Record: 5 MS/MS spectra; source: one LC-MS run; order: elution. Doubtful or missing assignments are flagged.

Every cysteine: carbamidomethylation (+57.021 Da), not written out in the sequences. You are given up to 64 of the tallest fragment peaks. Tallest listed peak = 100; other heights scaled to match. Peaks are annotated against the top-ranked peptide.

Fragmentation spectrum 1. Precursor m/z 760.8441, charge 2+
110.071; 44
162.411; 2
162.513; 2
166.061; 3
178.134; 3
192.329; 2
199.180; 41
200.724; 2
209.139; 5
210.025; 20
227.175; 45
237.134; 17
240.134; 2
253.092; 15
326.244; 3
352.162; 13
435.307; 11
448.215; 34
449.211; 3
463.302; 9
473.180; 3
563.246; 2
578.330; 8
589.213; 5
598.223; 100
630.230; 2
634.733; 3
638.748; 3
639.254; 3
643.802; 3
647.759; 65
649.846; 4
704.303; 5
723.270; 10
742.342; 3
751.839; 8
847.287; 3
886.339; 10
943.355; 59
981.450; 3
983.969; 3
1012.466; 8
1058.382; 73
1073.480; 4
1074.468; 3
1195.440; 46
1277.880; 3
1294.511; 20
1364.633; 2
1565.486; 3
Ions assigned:
y4+: 448.215
y5+: 563.246
y6+: 723.270
y7+: 886.339
y8+: 943.355
y9+: 1058.382
y10+: 1195.440
y10++: 598.223
y11+: 1294.511
y11++: 647.759
y12++: 704.303
b2+: 227.175
b3+: 326.244
b4+: 463.302
b5+: 578.330
b9+: 1073.480
b11++: 643.802
y10-H2O++: 589.213
y11-H2O++: 638.748
y11-NH3++: 639.254
a2+: 199.180
a4+: 435.307
p-H2O++: 751.839
int(VH-CO): 209.139
int(VH): 237.134
int(HN(+0.98)): 253.092
int(VHN(+0.98)): 352.162
int(HN(+0.98)GY): 473.180
imm(H): 110.071
Candidate sequences:
- LIVHN(+0.98)GYCDGRSE | 99%
PTMs: deamidation on N5
Mass error: +0.7 ppm
From protein: Retinol-binding protein 4 (RBP4, P02753)
Observed mass: 1519.674 Da

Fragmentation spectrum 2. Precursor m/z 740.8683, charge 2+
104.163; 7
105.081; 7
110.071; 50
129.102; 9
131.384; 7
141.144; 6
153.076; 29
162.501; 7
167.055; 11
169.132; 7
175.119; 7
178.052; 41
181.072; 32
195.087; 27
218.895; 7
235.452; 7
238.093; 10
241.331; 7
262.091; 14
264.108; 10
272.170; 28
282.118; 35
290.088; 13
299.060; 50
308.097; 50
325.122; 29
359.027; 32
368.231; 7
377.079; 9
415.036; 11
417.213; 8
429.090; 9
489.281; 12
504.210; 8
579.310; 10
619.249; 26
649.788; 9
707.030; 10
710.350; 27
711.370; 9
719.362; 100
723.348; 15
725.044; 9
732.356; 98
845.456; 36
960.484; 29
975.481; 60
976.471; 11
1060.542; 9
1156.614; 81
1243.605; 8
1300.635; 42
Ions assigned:
y1+: 175.119
y2+: 272.170
y7+: 845.456
y8+: 960.484
y10+: 1156.614
b1+: 181.072
b2+: 238.093
b3+: 325.122
a1+: 153.076
p-NH3++: 732.356
imm(H): 110.071
Candidate sequences:
- (+43.01)-HGSPVDICTAKPR | 99%
PTMs: carbamylation on the N-terminus
Mass error: -2.2 ppm
From protein: Antithrombin-III (SERPINC1, P01008)
Observed mass: 1479.722 Da

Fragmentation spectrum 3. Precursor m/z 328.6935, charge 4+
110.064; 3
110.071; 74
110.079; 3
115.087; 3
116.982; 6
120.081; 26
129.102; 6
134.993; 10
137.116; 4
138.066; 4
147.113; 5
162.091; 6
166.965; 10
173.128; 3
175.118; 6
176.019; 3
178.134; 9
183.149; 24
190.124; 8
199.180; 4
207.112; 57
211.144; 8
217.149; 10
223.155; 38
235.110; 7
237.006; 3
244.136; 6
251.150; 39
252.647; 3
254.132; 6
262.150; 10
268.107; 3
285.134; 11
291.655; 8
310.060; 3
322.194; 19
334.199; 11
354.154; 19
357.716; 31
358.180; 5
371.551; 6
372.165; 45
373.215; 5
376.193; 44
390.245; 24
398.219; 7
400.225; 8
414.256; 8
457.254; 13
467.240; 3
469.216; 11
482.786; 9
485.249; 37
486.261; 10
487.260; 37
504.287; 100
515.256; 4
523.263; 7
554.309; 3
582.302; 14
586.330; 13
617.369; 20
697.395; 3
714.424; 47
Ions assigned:
y1+: 147.113
y3+: 390.245
y4+: 504.287
y4++: 252.647
y5+: 617.369
y6+: 714.424
y6++: 357.716
y7++: 414.256
y8++: 482.786
y8+++: 322.194
y10+++: 400.225
b4+: 485.249
y1-H2O+: 129.102
y3-NH3+: 373.215
y4-NH3+: 487.260
y4-NH3++: 244.136
y6-NH3+: 697.395
b4-H2O+: 467.240
a2+: 173.128
a4+: 457.254
int(LP-CO): 183.149
int(LP): 211.144
int(HL-CO): 223.155
int(HL): 251.150
int(FH): 285.134
int(SFH-H2O): 354.154
int(NSR): 358.180
int(SFH): 372.165
int(FHL): 398.219
imm(H): 110.071
imm(F): 120.081
Candidate sequences:
- ISFHLPINSRK | 99%
PTMs: none
Mass error: -0.8 ppm
From protein: Transmembrane emp24 domain-containing protein 10 (TMED10, P49755)
Observed mass: 1310.745 Da

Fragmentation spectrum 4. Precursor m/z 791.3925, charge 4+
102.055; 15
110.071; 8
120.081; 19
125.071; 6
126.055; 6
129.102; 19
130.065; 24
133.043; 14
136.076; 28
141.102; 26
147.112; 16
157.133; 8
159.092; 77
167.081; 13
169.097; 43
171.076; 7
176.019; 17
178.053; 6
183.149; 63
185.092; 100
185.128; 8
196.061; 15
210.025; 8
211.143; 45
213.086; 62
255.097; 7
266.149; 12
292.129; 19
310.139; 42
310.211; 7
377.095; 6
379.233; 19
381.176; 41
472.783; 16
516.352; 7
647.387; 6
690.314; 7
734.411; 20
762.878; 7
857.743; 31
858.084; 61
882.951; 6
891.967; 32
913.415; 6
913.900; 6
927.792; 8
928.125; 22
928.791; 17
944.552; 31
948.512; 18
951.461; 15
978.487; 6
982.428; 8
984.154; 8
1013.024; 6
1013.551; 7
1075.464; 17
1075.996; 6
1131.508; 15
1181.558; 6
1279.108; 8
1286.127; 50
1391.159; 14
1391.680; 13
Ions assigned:
y1+: 147.112
y5+: 516.352
y6+: 647.387
y7+: 734.411
y9+: 944.552
y9++: 472.783
y17++: 913.415
y20++: 1131.508
y23++: 1286.127
y23+++: 857.743
y25+++: 927.792
y26+++: 951.461
b2+: 213.086
b3+: 310.139
b4+: 381.176
y1-H2O+: 129.102
b3-H2O+: 292.129
a2+: 185.092
int(PA-CO): 141.102
int(AI-CO): 157.133
int(PA): 169.097
int(PL-CO): 183.149
int(AI): 185.128
int(PL): 211.143
int(PPA): 266.149
int(PLV): 310.211
int(PAPL): 379.233
imm(H): 110.071
imm(C(cam)): 133.043
imm(W): 159.092
y23+++ M+1: 858.084
y25+++ M+1: 928.125
Candidate sequences:
- DPPAPLPLVIWHGMGDSCCNPLSMGAIKK isolated at M+1 | 75%
- DPPAPLPLVIWHGMGDSCCN(+0.98)PLSMGAIKK | 10%
From protein: Palmitoyl-protein thioesterase 1 (PPT1, P50897)
Observed mass: 3161.541 Da (M+1 peak)

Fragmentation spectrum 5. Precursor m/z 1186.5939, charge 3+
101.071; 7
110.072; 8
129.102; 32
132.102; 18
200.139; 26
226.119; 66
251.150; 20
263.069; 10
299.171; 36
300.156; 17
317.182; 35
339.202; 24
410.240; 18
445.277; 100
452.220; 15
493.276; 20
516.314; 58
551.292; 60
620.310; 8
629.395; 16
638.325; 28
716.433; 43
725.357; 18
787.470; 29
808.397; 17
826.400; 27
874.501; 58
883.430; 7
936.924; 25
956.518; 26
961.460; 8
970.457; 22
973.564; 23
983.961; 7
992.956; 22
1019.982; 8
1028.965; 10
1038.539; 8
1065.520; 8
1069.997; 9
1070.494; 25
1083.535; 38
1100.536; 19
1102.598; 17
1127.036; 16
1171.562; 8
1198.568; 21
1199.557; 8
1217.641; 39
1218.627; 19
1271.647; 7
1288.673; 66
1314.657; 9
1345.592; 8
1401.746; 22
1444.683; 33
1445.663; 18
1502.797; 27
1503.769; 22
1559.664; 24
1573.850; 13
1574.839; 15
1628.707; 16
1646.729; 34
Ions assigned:
y1+: 132.102
y3+: 317.182
y4+: 445.277
y5+: 516.314
y6+: 629.395
y7+: 716.433
y8+: 787.470
y9+: 874.501
y10+: 973.564
y11+: 1102.598
y12+: 1217.641
y13+: 1288.673
y14+: 1401.746
y15+: 1502.797
y16+: 1573.850
y19++: 956.518
b2+: 251.150
b4+: 452.220
b5+: 551.292
b6+: 638.325
b7+: 725.357
b8+: 826.400
b9+: 883.430
b10+: 970.457
b11+: 1083.535
b12+: 1198.568
b13+: 1345.592
b14+: 1444.683
b16+: 1646.729
b19++: 992.956
y3-H2O+: 299.171
y3-NH3+: 300.156
y13-NH3+: 1271.647
b6-H2O+: 620.310
b8-H2O+: 808.397
b11-H2O+: 1065.520
b16-H2O+: 1628.707
b19-H2O++: 983.961
b20-NH3++: 1019.982
b21-H2O++: 1069.997
b21-NH3++: 1070.494
b22-NH3++: 1127.036
int(AK): 200.139
int(PQ): 226.119
int(DM(+15.99)): 263.069
int(PQL): 339.202
int(PQLA): 410.240
imm(Q): 101.071
imm(H): 110.072
Candidate sequences:
- HLSNVSSTGSIDM(+15.99)VDSPQLATLADEVSASLAKQGL | 99%
PTMs: oxidation on M13
Mass error: +0.9 ppm
From protein: Microtubule-associated protein tau (MAPT, P10636)
Observed mass: 3556.760 Da

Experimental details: Source organism: Homo sapiens. UPS1 standard protein mixture spiked at 100, 300 or 600 fmol; shotgun LC-MS/MS on a Q Exactive. Sample details: material: UPS1 protein standard spike-in; dose: 600 fmol UPS1; method: Q Exactive shotgun LC-MS/MS. Note that fragmentation was by HCD.